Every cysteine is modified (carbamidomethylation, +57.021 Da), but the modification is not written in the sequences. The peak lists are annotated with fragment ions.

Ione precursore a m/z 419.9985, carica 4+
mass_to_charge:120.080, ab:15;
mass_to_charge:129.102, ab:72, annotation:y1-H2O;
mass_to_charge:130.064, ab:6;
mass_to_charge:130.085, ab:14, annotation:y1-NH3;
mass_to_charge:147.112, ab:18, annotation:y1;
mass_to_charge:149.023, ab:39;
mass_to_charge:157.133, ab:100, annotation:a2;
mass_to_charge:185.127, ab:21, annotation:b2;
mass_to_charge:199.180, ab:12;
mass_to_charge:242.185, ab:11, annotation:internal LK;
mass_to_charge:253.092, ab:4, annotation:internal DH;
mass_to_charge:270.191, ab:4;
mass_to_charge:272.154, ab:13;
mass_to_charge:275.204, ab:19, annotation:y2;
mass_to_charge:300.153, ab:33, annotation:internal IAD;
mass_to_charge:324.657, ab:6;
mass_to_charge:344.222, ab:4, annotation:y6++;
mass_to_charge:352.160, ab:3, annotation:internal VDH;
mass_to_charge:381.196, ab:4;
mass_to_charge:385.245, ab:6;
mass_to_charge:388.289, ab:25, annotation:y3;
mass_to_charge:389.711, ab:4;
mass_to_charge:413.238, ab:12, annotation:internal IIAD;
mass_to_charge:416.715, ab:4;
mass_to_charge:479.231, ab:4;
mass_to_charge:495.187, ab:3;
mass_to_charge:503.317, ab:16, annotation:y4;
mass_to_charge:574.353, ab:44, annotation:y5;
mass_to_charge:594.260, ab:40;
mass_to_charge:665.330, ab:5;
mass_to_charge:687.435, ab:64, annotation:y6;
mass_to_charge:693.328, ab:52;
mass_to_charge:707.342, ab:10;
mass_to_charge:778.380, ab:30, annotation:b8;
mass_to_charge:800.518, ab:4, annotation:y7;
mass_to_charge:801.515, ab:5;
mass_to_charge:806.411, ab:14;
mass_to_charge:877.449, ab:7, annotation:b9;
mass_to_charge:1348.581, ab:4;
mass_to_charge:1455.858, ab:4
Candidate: ALVDHGANVIIADLKK
Certainty: confident, 98%
Modifications: none
Formula: C75H129N21O22
Calculated mass: 1675.9621 Da
Precursor mass error: +1.7 ppm
Explained intensity: 66%
Backbone bonds with an ion: 9 of 15
Protein: 15-hydroxyprostaglandin dehydrogenase [NAD(+)] (TRIADDRAFT_23425, B3RVY4)
Location: 24-39
Precursor neutral mass: 1675.965 Da
Order not fixed by the main ion series: A1-L2, V3-N8

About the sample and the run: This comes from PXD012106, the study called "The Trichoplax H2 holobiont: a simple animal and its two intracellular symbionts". Biological source: Trichoplax sp. H2. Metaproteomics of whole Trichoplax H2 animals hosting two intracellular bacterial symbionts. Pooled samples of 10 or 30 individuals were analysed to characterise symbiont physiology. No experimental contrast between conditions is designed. Experimental condition: material: whole animals. Digest: trypsin. The mass spectrometer used was Q Exactive, with HCD as the fragmentation method.